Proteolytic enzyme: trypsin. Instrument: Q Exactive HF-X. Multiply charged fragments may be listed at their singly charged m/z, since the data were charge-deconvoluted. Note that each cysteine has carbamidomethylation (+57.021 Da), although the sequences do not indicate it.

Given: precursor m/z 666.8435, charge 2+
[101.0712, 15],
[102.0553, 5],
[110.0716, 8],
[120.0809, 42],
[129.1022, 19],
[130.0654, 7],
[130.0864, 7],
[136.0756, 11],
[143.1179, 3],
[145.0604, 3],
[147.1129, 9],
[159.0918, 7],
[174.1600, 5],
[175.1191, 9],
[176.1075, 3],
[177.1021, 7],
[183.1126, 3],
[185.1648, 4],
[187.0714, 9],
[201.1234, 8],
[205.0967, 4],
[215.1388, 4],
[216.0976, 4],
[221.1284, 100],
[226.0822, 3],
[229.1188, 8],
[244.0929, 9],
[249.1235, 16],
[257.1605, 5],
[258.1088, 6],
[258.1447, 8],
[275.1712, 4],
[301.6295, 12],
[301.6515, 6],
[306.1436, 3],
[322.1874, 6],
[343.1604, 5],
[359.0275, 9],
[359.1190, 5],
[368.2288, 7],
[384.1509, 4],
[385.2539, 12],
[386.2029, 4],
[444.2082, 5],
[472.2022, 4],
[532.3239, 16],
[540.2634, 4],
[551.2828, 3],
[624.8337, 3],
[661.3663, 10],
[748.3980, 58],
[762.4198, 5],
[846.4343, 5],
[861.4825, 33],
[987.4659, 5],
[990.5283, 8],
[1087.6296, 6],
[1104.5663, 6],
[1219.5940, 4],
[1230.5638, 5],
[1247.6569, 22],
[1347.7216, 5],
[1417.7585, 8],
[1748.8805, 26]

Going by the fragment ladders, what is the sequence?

From precursor m/z 666.8435 and charge 2+, the neutral mass comes to 1331.672 Da.

Take water plus a proton (19.018) as the start and read the y series from the C-terminus:
y1 175.1191: +156.1013 = R
y3 385.2539: +210.1348 = a gap that may be L/I + P (this step gives no order)
y4 532.3239: +147.0700 = F
y5 661.3663: +129.0424 = E
y6 748.3980: +87.0317 = S
y7 861.4825: +113.0845 = L/I
y8 990.5283: +129.0458 = E
y9 1104.5663: +114.0380 = N
y10 1219.5940: +115.0277 = D
From the last y ion to the whole peptide (MH+): 113.09 = L/I

b series | from N-terminus | start H+ (1.007):
b2 229.1188: +228.1115 = a gap that may be D + L/I, or E + V, or M + P (this step gives no order)
b3 343.1604: +114.0416 = N
b4 472.2022: +129.0418 = E

Together the steps give LDNELSEF(210.1348 Da)R, with each open stretch written as its mass. L = Leu or Ile.

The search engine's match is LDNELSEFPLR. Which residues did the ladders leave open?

Gap 210.1348 -> PL (210.137)
Calculated mass 1331.672 Da; observed 1331.672 Da.

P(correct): 99%
Fragment assignments:
102.0553,imm E
120.0809,imm F
175.1191,y1
201.1234,a2
229.1188,b2
343.1604,b3
359.1190,int. DNE
368.2288,y3-NH3
385.2539,y3
444.2082,a4
472.2022,b4
532.3239,y4
661.3663,y5
748.3980,y6
861.4825,y7
990.5283,y8
1104.5663,y9
1219.5940,y10